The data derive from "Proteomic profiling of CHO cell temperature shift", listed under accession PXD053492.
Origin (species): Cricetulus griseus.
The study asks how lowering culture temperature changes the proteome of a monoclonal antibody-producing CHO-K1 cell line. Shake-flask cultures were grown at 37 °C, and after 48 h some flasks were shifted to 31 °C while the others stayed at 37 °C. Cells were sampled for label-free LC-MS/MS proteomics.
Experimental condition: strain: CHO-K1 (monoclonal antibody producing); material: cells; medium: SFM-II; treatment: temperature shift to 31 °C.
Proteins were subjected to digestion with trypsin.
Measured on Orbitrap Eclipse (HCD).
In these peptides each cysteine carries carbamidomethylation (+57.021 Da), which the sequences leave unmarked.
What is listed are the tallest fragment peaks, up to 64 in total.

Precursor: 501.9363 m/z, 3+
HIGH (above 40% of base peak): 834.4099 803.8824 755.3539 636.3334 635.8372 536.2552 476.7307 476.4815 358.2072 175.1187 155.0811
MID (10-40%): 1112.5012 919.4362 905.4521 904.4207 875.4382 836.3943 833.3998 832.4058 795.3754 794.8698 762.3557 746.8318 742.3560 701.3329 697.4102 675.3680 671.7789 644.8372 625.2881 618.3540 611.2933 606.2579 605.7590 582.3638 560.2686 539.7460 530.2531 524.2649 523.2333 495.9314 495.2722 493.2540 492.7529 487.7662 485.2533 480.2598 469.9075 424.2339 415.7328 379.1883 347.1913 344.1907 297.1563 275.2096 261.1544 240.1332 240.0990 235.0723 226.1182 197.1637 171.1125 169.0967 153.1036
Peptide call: SKQLKDEGASLAEK, 90%
Formula: C63H110N18O24
Error: -4.6 ppm
Share of listed intensity explained: 14%
Observed mass: 1502.787 Da
Peak assignments:
344.19 b3
347.19 y3
495.93 precursor-H2O+++
524.26 y10++
618.35 y6
635.84 y12-H2O++
636.33 y12-NH3++
644.84 y12++
675.37 y7
919.44 y9